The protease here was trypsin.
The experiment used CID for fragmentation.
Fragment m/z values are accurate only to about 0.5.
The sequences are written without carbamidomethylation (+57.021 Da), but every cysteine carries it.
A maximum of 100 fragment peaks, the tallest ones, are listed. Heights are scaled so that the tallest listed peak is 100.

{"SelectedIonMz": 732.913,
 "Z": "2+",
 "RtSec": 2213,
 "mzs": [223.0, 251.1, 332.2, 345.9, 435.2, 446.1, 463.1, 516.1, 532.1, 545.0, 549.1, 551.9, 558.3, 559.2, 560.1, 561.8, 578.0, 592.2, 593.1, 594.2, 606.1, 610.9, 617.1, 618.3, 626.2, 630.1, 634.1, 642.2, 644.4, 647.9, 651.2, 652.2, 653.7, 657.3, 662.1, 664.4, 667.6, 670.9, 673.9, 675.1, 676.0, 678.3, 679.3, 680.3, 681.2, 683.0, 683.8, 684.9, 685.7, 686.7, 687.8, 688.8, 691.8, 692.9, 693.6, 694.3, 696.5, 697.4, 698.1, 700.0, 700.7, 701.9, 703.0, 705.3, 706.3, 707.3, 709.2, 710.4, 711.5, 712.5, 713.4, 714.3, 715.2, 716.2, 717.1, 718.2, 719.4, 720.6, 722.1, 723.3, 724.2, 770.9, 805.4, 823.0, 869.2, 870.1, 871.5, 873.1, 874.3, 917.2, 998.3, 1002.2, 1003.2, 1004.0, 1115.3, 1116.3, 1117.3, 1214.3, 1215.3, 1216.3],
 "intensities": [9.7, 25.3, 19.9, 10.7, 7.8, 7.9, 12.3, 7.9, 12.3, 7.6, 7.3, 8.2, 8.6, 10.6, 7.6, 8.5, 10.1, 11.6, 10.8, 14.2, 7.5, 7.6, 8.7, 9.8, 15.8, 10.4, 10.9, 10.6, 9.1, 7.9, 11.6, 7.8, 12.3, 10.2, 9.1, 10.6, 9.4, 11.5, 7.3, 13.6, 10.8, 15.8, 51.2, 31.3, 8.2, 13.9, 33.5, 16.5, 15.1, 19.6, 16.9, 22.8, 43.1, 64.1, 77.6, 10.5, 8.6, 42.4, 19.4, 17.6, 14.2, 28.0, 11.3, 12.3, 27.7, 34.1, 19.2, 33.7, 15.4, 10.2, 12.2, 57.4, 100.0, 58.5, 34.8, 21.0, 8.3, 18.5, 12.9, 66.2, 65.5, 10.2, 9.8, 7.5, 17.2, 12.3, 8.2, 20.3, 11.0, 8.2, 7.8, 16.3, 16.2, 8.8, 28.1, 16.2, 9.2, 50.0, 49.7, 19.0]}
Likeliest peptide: HIVLENVQNASLK (near certain, 99%)
Share of listed intensity explained: 12%
Neutral mass: 1463.811 Da
Stretches of unproven order: H1-I2, V7-Q8, N9-K13
Ion assignments: y5 at 532.1 | y8 at 873.1 | y9 at 1002.2 | y10 at 1115.3 | y11 at 1214.3 | b4 at 463.1 | b5 at 592.2 | b6 at 706.3 | y10-H2O++ at 549.1 | b4-NH3 at 446.1 | a2 at 223.0 | a4 at 435.2 | y8 isotope at 874.3 | y10 isotope at 1116.3